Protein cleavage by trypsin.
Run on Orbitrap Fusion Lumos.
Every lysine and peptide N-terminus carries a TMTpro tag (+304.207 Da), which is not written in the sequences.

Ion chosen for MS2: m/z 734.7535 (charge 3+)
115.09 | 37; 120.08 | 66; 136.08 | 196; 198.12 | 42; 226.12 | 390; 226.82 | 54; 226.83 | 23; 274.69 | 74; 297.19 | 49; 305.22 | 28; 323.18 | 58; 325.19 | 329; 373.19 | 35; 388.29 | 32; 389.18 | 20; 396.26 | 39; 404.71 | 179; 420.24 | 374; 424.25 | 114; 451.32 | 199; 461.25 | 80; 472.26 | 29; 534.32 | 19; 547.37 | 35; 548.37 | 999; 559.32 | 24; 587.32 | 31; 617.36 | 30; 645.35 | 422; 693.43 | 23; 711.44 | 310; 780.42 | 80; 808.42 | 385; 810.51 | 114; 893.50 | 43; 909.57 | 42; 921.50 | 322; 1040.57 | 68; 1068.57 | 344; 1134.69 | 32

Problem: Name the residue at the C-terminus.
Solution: It is lysine (K).

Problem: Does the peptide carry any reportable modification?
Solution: No, nothing to report.

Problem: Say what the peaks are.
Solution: 451.32 -> y1 +K, 548.37 -> y2 +P, 274.69 -> y2 2+, 711.44 -> y3 +Y, 810.51 -> y4 +V, 909.57 -> y5 +V, 1134.69 -> y7 +PQ, 420.24 -> b1 +D, 645.35 -> b3 +PQ, 808.42 -> b4 +Y, 921.50 -> b5 +L, 1068.57 -> b6 +F, 693.43 -> y3-H2O, 617.36 -> a3, 780.42 -> a4, 893.50 -> a5, 1040.57 -> a6, 198.12 -> internal PQ-CO, 226.12 -> internal PQ, 325.19 -> internal PQV, 373.19 -> internal FPQ, 389.18 -> internal PQY, 424.25 -> internal PQVV, 472.26 -> internal FPQV, 587.32 -> internal PQVVY, 120.08 -> Imm-F, 136.08 -> Imm-Y, 305.22 -> cleaved tag

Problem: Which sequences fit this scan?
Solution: DPQYLFPQVVYPK
Confidence in the match: high